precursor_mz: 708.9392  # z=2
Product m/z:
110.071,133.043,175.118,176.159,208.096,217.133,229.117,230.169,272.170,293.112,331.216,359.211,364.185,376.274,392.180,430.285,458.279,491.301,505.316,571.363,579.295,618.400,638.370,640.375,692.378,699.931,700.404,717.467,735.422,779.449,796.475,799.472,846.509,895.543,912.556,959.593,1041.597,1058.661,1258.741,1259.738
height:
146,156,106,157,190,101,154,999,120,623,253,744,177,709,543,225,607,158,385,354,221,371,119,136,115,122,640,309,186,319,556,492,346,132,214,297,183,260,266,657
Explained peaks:
229.117,internal-EV
230.169,intact tag
331.216,a1
359.211,b1
376.274,y1
430.285,a2
458.279,b2
505.316,y2
571.363,b3
618.400,y3
699.931,precursor-H2O++
700.404,b4
717.467,y4
799.472,b5
846.509,y5
912.556,b6
959.593,y6
1041.597,b7
1058.661,y7
Possible sequences:
- (tmt)-EVIEVIEK(tmt) | 99%
Modified residues: a TMT 6/10/11-plex tag on the N-terminus and a TMT 6/10/11-plex tag on K8
Calculated mass: 1415.8641 Da
Explained intensity: 60%
Cleavages seen: 7 of 7
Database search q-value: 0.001
Taxon: Nematostella vectensis
Measured neutral mass: 1415.864 Da
Residues whose order the peaks leave open: none

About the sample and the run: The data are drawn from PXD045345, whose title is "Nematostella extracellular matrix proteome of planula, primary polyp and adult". The sample comes from Nematostella vectensis. Conditions of this sample: material: decellularized mesoglea (extracellular matrix). Digest: trypsin. Instrument of acquisition: Q Exactive.